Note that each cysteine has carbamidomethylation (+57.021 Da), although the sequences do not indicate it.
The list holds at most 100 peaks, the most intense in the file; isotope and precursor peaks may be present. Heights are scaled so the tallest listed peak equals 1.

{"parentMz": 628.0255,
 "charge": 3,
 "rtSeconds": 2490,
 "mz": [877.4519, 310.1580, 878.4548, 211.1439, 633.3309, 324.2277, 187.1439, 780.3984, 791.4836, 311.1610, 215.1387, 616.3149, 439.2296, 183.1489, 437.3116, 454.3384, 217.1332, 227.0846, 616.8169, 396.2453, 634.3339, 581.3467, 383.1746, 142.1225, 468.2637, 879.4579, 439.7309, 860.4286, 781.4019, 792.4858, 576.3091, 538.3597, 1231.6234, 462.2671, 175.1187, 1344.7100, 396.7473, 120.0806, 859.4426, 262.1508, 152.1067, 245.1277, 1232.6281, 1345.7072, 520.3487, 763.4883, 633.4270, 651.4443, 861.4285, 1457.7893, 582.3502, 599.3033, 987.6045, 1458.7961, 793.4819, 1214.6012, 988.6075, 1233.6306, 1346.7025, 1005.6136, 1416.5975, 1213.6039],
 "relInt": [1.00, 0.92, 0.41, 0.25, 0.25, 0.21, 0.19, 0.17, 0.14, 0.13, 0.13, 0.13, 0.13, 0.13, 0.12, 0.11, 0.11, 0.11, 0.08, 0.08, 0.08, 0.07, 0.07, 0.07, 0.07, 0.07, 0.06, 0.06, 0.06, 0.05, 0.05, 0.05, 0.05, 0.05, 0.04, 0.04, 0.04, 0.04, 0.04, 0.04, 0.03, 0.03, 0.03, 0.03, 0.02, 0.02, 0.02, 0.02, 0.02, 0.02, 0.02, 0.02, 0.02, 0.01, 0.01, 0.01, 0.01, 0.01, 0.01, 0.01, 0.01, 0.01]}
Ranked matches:
- LTPLILK[Biotin]PFGNSISR (prob. 0.90)
Molecular formula: C87H144N22O22S | Calculated mass: 1881.0546 Da | Mass error: +0.0 ppm | Matched intensity: 73% | Bond coverage: 11 of 14 | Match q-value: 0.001 | Species: Homo sapiens | Residues the ladder does not order: L1-T2, P3-L4, S12-I13
What each peak is: imm F = 120.0806 | y1 = 175.1187 | internal PL-CO = 183.1489 | a2 = 187.1439 | internal PL = 211.1439 | b2 = 215.1387 | y2-NH3 = 245.1277 | y2 = 262.1508 | internal PLI = 324.2277 | internal PLIL = 437.3116 | y8^2 = 439.2296 | y8^2 M+1 = 439.7309 | y4 = 462.2671 | internal LK[Biotin] = 468.2637 | b5-H2O = 520.3487 | b5 = 538.3597 | y5 = 576.3091 | internal ILK[Biotin] = 581.3467 | internal ILK[Biotin] M+1 = 582.3502 | internal K[Biotin]PF = 599.3033 | y9^2 = 616.3149 | y9^2 M+1 = 616.8169 | y6 = 633.3309 | b6-H2O = 633.4270 | y6 M+1 = 634.3339 | b6 = 651.4443 | y7 = 780.3984 | y7 M+1 = 781.4019 | internal PLILK[Biotin] = 791.4836 | internal PLILK[Biotin] M+1 = 792.4858 | internal PLILK[Biotin] M+2 = 793.4819 | y8-H2O = 859.4426 | y8-NH3 = 860.4286 | y8-NH3 M+1 = 861.4285 | y8 = 877.4519 | y8 M+1 = 878.4548 | y8 M+2 = 879.4579 | b7-H2O = 987.6045 | b7-H2O M+1 = 988.6075 | b7 = 1005.6136 | y9-H2O = 1213.6039 | y9-NH3 = 1214.6012 | y9 = 1231.6234 | y9 M+1 = 1232.6281 | y9 M+2 = 1233.6306 | y10 = 1344.7100 | y10 M+1 = 1345.7072 | y10 M+2 = 1346.7025 | y11 = 1457.7893 | y11 M+1 = 1458.7961

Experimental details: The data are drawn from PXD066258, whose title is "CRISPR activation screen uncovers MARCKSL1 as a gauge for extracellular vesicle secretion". Sample organism: Homo sapiens. Peptides were generated by digestion with trypsin. The peptide ions were fragmented by HCD.